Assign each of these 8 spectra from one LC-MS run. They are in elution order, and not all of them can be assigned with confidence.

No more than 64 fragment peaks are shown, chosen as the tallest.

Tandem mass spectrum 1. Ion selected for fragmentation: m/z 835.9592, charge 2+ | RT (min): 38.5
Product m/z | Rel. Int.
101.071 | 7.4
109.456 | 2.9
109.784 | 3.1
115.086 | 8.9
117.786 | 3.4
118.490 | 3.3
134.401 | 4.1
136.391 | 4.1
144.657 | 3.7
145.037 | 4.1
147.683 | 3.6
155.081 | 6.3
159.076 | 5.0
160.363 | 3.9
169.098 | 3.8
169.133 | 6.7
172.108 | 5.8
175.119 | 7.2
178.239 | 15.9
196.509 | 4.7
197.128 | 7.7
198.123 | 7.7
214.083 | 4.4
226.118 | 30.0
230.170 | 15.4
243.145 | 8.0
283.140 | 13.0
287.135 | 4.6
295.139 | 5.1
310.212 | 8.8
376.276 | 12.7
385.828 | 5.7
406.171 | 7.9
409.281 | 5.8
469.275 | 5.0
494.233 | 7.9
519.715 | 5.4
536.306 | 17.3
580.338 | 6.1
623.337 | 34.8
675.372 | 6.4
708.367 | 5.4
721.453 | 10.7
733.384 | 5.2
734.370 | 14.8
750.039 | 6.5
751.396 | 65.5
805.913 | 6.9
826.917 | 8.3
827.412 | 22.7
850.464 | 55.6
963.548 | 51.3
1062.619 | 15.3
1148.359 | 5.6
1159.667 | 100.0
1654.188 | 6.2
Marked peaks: [(376.276, "y1"), (536.306, "y2"), (623.337, "y3"), (751.396, "y4"), (850.464, "y5"), (963.548, "y6"), (1062.619, "y7"), (1159.667, "y8"), (580.338, "y8^2+"), (159.076, "b2"), (287.135, "b4"), (708.367, "b8"), (733.384, "y4-18"), (734.370, "y4-17"), (494.233, "b6-18"), (155.081, "GP internal"), (169.133, "PV-28 internal"), (197.128, "PV internal"), (198.123, "PQ-28 internal"), (226.118, "PQ internal"), (283.140, "GPQ internal"), (310.212, "PVL internal"), (409.281, "PVLV internal"), (101.071, "imm. Q"), (230.170, "intact tag")]
Candidate: ASAGPQPVLVQSC[Carbamidomethyl]K[TMT6plex]
Est. probability: 0.99
Modified residues: carbamidomethylation on C13 and a TMT 6/10/11-plex tag on K14 | Protein: Talin 1 (TLN1, A0ABI7X3Y4)

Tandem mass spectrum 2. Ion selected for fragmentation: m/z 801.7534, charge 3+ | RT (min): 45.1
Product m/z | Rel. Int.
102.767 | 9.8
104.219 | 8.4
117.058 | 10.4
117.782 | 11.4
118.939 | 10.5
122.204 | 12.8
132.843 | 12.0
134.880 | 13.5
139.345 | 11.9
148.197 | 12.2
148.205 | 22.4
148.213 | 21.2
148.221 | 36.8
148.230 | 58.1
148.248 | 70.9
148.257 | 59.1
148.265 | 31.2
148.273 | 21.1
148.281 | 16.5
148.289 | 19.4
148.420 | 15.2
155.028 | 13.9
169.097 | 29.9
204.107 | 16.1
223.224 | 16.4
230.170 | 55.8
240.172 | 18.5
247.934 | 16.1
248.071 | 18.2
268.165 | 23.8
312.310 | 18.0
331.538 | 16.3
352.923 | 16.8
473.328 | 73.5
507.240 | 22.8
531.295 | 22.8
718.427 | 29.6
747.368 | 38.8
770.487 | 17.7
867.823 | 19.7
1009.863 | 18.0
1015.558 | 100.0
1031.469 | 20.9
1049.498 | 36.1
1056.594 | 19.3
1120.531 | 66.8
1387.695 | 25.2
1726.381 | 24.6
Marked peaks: [(473.328, "y2"), (718.427, "y5"), (1015.558, "y8"), (531.295, "b3"), (747.368, "b5"), (1049.498, "b9"), (1120.531, "b10"), (1387.695, "b13"), (1031.469, "b9-18"), (268.165, "PAV internal"), (230.170, "intact tag")]
Candidate: [TMT6plex]-AETSEGSGTAPAVPEASASPK[TMT6plex] via the M+1 peak
Est. probability: 0.90
Modified residues: a TMT 6/10/11-plex tag on the N-terminus and a TMT 6/10/11-plex tag on K21 | Protein: Methyl-CpG-binding protein 2 (MECP2, A0ABI7VSL7)

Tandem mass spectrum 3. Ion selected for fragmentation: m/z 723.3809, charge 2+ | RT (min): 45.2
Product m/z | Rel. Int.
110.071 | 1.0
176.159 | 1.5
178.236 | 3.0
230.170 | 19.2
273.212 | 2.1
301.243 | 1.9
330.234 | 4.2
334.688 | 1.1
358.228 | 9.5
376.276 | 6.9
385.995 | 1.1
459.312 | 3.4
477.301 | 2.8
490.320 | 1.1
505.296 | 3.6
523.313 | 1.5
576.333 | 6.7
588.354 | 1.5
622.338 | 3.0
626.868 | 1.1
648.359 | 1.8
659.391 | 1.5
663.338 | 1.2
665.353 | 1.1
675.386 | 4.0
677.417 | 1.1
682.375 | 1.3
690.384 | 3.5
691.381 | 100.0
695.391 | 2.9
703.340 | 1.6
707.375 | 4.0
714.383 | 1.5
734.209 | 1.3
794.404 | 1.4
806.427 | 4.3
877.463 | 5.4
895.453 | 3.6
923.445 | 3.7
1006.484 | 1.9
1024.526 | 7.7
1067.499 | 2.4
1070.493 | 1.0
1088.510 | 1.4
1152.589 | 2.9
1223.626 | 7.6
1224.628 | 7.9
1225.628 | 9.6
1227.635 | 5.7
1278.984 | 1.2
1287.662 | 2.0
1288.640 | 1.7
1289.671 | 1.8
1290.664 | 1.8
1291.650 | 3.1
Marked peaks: [(376.276, "y1"), (523.313, "y2"), (794.404, "b6"), (923.445, "b7"), (1070.493, "b8"), (459.312, "y2-64"), (588.354, "y3-64"), (1290.664, "y8-18"), (1291.650, "y8-17"), (1006.484, "b8-64"), (895.453, "a7"), (691.381, "precursor-64^2+"), (714.383, "precursor-18^2+"), (110.071, "imm. H"), (230.170, "intact tag")]
Candidate: HQIRQMEM[Oxidation]K[TMT6plex]
Est. probability: 0.45

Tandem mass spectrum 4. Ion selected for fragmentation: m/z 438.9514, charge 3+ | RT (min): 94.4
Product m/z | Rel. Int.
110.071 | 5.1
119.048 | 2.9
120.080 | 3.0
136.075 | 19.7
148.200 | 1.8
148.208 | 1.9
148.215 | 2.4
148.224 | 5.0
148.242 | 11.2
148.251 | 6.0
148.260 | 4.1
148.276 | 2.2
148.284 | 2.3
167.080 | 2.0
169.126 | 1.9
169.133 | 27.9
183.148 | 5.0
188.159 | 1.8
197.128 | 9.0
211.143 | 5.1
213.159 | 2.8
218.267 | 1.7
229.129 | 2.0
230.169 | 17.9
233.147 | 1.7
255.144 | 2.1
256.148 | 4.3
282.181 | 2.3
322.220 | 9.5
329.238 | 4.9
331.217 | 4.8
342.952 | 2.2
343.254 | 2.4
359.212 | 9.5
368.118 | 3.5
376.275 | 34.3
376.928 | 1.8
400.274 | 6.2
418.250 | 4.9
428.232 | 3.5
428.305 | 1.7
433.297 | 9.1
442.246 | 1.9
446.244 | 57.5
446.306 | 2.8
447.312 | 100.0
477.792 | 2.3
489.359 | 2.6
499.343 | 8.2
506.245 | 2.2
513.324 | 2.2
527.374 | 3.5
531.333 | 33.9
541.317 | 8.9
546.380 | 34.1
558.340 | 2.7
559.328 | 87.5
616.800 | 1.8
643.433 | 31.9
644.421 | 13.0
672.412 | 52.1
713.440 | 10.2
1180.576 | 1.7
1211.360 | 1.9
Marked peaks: [(376.275, "y1"), (433.297, "y2"), (546.380, "y3"), (643.433, "y4"), (322.220, "y4^2+"), (400.274, "y5^2+"), (329.238, "b1"), (230.169, "intact tag")]
Candidate: [TMT6plex]-VWRPLGK[TMT6plex] via the M+1 peak
Est. probability: 0.90
Modified residues: a TMT 6/10/11-plex tag on the N-terminus and a TMT 6/10/11-plex tag on K7 | Protein: dynamin GTPase (DNM3, A0ABI7WCV6)

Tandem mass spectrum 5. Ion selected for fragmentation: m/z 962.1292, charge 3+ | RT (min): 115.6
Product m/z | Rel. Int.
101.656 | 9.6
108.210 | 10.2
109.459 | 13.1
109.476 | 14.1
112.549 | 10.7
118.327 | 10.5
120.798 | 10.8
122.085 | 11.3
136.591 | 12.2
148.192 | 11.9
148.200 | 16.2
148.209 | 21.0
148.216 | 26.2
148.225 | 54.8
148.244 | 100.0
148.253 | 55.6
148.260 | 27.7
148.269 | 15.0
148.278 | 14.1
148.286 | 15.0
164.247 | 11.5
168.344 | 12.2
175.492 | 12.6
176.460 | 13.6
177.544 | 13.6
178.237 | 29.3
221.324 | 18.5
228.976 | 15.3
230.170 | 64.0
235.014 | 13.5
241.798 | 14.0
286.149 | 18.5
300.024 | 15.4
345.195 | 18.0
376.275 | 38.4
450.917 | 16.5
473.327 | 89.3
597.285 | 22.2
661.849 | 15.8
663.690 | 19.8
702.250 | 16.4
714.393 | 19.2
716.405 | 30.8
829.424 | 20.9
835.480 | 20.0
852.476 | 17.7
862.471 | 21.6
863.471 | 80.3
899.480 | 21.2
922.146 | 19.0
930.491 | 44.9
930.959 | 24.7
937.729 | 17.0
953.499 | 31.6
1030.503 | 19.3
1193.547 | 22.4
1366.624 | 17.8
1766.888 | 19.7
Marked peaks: [(376.275, "y1"), (473.327, "y2"), (345.195, "b1"), (714.393, "b5"), (829.424, "b6"), (1030.503, "b8"), (1193.547, "b9"), (230.170, "intact tag")]
Candidate: [TMT6plex]-DAQAVN[Deamidated]SNYLSDTAEDDSLGDPK[TMT6plex]
Est. probability: 0.90
Modified residues: a TMT 6/10/11-plex tag on the N-terminus, deamidation on N6 and a TMT 6/10/11-plex tag on K23 | Protein: LDL receptor related protein associated protein 1 (LRPAP1, A0ABI7ZB08)

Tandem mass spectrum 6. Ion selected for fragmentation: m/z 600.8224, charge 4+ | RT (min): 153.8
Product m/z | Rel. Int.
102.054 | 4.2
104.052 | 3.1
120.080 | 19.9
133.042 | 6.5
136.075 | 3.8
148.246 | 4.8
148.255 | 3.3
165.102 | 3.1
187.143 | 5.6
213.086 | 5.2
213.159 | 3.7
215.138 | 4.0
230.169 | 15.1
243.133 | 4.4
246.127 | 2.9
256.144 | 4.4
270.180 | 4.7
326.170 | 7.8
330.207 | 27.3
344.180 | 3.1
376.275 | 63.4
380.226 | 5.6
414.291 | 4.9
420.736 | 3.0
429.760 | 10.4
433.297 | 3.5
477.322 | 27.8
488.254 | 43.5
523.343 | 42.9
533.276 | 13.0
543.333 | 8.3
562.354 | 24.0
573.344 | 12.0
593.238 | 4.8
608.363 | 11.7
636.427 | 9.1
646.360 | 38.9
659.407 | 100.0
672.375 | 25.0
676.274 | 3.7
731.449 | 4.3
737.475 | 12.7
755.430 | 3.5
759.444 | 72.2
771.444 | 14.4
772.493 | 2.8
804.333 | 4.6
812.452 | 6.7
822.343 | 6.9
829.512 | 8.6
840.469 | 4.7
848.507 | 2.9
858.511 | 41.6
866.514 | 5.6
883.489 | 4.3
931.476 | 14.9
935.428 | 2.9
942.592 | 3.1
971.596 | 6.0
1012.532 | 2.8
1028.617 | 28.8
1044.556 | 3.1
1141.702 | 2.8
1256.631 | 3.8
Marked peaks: [(376.275, "y1"), (477.322, "y2"), (608.363, "y3"), (755.430, "y4"), (812.452, "y5"), (883.489, "y6"), (1012.532, "y7"), (414.291, "b2"), (543.333, "b3"), (672.375, "b4"), (771.444, "b5"), (931.476, "b6"), (1044.556, "b7"), (1256.631, "b9-18"), (326.170, "IET-18 internal"), (344.180, "IET internal"), (102.054, "imm. E"), (104.052, "imm. M"), (120.080, "imm. F"), (133.042, "imm. C(cam)"), (230.169, "intact tag")]
Candidate: [TMT6plex]-ALEEVC[Carbamidomethyl]IETIEAGFMTK[TMT6plex] via the M+1 peak
Est. probability: 0.99
Modified residues: a TMT 6/10/11-plex tag on the N-terminus, carbamidomethylation on C6 and a TMT 6/10/11-plex tag on K17 | Protein: Isocitrate dehydrogenase [NADP] (IDH1, A0ABI7YFB6)

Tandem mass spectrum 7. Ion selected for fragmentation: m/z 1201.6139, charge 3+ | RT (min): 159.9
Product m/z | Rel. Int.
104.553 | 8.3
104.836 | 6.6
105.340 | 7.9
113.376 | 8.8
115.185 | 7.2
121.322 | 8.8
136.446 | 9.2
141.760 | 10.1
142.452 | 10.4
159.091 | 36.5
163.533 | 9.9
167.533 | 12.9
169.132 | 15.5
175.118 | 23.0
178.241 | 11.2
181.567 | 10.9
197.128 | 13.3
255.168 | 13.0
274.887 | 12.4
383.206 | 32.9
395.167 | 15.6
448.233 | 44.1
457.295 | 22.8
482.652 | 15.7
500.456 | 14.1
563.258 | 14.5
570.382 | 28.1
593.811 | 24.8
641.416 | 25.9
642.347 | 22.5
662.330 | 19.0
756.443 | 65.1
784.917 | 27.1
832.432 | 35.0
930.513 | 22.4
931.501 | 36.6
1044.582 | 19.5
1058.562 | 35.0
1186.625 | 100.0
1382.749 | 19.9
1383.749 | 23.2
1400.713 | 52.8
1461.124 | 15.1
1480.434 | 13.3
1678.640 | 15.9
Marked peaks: [(175.118, "y1"), (448.233, "y3"), (563.258, "y4"), (662.330, "y5"), (832.432, "y7"), (931.501, "y8"), (1044.582, "y9"), (1400.713, "y13"), (457.295, "b2"), (570.382, "b3"), (641.416, "b4"), (756.443, "b5"), (930.513, "b7"), (1058.562, "b8"), (1186.625, "b9"), (1382.749, "b11"), (169.132, "PV-28 internal"), (197.128, "PV internal"), (383.206, "PVW internal"), (159.091, "imm. W"), (1383.749, "b11 isotope")]
Candidate: [TMT6plex]-NILADSSQQPVWLTATSC[Carbamidomethyl]PDSGIVGLVN[Deamidated]C[Carbamidomethyl]LR via the M+1 peak
Est. probability: 0.90
Modified residues: a TMT 6/10/11-plex tag on the N-terminus, carbamidomethylation on C18, deamidation on N28 and carbamidomethylation on C29 | Protein: Fatty acid synthase (FASN, A0ABI7YDG3)

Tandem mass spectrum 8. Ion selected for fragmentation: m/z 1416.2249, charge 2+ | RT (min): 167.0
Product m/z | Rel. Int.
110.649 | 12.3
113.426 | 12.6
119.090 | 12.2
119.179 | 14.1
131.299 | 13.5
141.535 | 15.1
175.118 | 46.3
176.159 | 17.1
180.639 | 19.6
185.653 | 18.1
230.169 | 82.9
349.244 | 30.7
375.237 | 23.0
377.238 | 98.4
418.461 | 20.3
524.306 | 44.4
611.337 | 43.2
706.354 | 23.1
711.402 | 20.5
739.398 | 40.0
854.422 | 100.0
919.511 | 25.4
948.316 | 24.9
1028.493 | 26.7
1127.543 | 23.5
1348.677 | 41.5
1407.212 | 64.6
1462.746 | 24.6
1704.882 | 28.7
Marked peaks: [(175.118, "y1"), (375.237, "y3"), (706.354, "y6"), (1348.677, "y12"), (377.238, "b1"), (524.306, "b2"), (611.337, "b3"), (739.398, "b5"), (854.422, "b6"), (1028.493, "b8"), (349.244, "a1"), (711.402, "a5"), (1407.212, "precursor-17^2+"), (230.169, "intact tag")]
Candidate: [TMT6plex]-FFSGADSSVLELTEAELVMAETVR via the M+1 peak
Est. probability: 0.90
Modified residues: a TMT 6/10/11-plex tag on the N-terminus | Protein: 10-formyltetrahydrofolate dehydrogenase (ALDH1L1, A0ABI7XFW3)

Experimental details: Sample source (organism): Felis catus. Experimental condition: material: kidney cortex. Protease: trypsin. Analysis was carried out on Orbitrap Fusion Lumos.